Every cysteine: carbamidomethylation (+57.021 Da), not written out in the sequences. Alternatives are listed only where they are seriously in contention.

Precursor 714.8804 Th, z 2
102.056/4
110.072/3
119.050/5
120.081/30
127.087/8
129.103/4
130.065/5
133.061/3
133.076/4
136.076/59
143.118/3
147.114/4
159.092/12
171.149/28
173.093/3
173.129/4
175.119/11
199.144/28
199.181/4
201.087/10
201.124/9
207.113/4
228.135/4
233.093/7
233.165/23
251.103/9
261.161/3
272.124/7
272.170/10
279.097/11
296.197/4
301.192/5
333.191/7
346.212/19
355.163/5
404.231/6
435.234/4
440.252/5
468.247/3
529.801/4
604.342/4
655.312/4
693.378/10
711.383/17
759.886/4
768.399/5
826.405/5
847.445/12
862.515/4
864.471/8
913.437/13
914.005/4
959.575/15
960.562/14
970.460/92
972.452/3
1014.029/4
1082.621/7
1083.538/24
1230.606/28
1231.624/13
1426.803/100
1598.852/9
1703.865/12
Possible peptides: {"VVFIGSDYIYPR": "secure"}
Modifications: none
Elemental formula: C69H101N15O18
Calculated monoisotopic mass: 1427.7449 Da
Share of listed intensity explained: 53%
Organism: Pseudomonas aeruginosa
Observed mass: 1427.746 Da
Annotated peaks:
120.081 → Imm-F
136.076 → Imm-Y
171.149 → a2
175.119 → y1
199.144 → b2
233.165 → internal FI-CO
251.103 → internal DY-CO
261.161 → internal FI
272.170 → y2
279.097 → internal DY
346.212 → b3
435.234 → y3
711.383 → y5
826.405 → y6
913.437 → y7
970.460 → y8
1083.538 → y9
1230.606 → y10

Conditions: The sample material stems from Pseudomonas aeruginosa BWHPSA046. The enzyme used for digestion was trypsin. These spectra were measured on Q Exactive Plus. The peak lists were processed by MaxQuant, which moves fragments of known charge to their 1+ m/z.